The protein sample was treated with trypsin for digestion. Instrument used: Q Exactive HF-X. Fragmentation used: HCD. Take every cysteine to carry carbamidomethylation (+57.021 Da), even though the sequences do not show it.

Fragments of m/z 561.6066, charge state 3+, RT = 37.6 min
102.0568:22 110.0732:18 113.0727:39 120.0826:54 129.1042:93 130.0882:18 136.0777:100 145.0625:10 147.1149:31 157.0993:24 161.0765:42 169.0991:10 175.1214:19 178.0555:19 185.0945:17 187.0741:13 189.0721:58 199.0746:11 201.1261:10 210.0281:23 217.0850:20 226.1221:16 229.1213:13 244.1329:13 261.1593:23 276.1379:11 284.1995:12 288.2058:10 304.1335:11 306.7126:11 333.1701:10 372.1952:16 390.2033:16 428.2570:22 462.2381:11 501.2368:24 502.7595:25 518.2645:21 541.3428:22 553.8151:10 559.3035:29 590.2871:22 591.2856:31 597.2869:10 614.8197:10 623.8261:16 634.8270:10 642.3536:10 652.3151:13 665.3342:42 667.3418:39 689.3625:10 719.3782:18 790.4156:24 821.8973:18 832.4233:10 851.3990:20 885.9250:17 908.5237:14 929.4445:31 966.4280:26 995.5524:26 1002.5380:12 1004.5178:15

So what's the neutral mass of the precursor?
Subtract 1.00728 from the m/z and multiply the result by 3: 1681.798 Da.

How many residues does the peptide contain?
15 residues long.

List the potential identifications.
#1 EGYSEIDVAKETADR - 99%

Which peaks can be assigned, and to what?
- 175.1214: y1
- 462.2381: y4
- 591.2856: y5
- 719.3782: y6
- 790.4156: y7
- 1004.5178: y9
- 502.7595: y9²⁺
- 559.3035: y10²⁺
- 623.8261: y11²⁺
- 667.3418: y12²⁺
- 187.0741: b2
- 614.8197: y11-H2O²⁺
- 102.0568: a1
- 428.2570: internal VAKE
- 136.0777: Y immonium

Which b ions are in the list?
b2.

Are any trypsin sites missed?
Yes, 1; the enzyme did not cut after K10.

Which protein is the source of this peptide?
asparagine synthase (glutamine-hydrolyzing) (asnB, A0AAW8RFJ6, Carnobacterium divergens), residues 294 to 308 (shared; other genes: 1).